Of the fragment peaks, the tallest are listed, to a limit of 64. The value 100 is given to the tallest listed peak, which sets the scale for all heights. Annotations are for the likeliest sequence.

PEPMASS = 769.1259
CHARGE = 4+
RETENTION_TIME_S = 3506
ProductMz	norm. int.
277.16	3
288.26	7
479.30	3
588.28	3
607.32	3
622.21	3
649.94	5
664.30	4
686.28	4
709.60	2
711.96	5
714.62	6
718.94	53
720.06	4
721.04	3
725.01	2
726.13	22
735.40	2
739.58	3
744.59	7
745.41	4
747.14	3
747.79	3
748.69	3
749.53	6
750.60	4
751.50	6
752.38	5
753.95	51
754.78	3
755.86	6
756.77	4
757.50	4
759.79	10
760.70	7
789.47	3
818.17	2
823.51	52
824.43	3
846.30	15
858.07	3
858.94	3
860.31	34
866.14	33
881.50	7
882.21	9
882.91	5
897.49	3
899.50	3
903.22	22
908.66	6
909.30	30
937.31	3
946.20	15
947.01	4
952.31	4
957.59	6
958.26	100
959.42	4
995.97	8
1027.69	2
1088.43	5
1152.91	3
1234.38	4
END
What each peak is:
1027.69: y9
846.30: y15²⁺
946.20: y17²⁺ +EA
995.97: y18²⁺ +V
726.13: y20³⁺ +GQ
823.51: y22³⁺ +YE
866.14: y23³⁺ +Q
958.26: y25³⁺ +FE
479.30: b4
607.32: b5 +Q
899.50: b7 +YE
903.22: y24-NH3³⁺ or y24-H2O³⁺
Top hit: TTFEQYEGQVEAGVYESKPQDRGDIVK 99%
Modifications: none | Chemical formula: C134H205N35O48 | Precursor error: +2.2 ppm | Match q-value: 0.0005 | Protein: LIM domain and actin-binding protein 1 (CGI_10012729, K1QT91) | Location: 868-894 | Protein's organism: Magallana gigas | Residues the ladder does not order: F3-E4, Y6-E7, G8-Q9, E11-A12, G13-K18, P19-K27

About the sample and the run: The sample derives from Magallana gigas. Digest: trypsin. Which fragmentation method? CID. The fragment scans are low resolution (about ±0.5 m/z).